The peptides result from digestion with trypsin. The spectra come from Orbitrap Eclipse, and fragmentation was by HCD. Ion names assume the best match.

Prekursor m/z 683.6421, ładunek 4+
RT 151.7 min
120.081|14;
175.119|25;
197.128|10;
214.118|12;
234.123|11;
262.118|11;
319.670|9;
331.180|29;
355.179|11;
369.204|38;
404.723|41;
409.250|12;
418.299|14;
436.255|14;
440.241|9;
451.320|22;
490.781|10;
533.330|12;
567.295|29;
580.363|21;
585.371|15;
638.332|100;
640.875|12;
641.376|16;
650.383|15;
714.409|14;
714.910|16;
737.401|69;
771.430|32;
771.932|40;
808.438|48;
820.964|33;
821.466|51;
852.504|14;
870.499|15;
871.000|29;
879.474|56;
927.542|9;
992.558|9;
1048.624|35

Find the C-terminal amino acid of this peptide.
It is arginine (R).

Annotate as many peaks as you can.
175.119 y1 +R
585.371 y5
533.330 y10++
640.875 y12++ +SQ
714.409 y13++ +F
771.430 y14++ +N
820.964 y15++ +V
870.499 y16++ +V
436.255 b1 +(tmtpro)-M
567.295 b2 +M
638.332 b3 +A
737.401 b4 +V
808.438 b5 +A
879.474 b6 +A
992.558 b7 +L
852.504 y8-NH3
1048.624 y10-NH3
197.128 PV internal
214.118 VN internal
234.123 NF-CO internal
262.118 NF internal
120.081 imm(F)
641.376 y12++ iso1
714.910 y13++ iso1
771.932 y14++ iso1
821.466 y15++ iso1
871.000 y16++ iso1

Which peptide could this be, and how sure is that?
(tmtpro)-MMAVAALVVNFSQPVAGRPSLLR
ID confidence: confident, 99%

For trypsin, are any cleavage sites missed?
Count: 0.

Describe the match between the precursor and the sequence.
Calc. m/z 683.6413, error +1.1 ppm.

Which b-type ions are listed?
b1, b2, b3, b4, b5, b6 and b7.